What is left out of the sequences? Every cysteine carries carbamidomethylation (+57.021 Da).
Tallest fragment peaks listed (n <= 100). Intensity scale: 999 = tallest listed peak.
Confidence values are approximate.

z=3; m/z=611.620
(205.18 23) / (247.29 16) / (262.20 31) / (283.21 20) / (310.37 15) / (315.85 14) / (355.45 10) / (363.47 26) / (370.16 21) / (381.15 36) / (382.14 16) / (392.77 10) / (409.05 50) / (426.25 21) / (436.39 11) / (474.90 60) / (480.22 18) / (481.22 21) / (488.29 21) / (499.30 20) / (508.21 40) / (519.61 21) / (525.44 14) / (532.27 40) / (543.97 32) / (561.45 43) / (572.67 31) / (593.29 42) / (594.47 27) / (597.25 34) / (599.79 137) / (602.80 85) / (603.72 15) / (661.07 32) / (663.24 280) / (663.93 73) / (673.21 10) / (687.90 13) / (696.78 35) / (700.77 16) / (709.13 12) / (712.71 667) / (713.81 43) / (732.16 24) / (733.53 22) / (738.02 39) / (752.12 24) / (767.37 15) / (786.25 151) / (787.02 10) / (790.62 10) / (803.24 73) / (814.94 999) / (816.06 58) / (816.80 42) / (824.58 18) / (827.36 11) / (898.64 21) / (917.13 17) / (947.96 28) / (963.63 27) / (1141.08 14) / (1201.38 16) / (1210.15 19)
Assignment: LDSVDACVVAACYFSR
Probability: 80%
Not ruled out: GFGFVDFNSEEDAKAAK at M+1 [5%]; other [15%]
Observed mass: 1831.838 Da
Annotation (top candidate):
205.18 → y3++
262.20 → y2
409.05 → y3
712.71 → b13++
732.16 → y5
786.25 → b14++ or y6-NH3
803.24 → y6

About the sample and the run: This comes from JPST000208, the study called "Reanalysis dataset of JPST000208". The sample originates from Homo sapiens. Experimental condition: material: cultured cells; health: colorectal cancer; mixed cell lines: SW480 (non-metastatic) and SW620 (metastatic). For digestion, trypsin was used. Instrument used: LTQ Orbitrap Velos. MS2 resolution: low (0.5 m/z tolerance).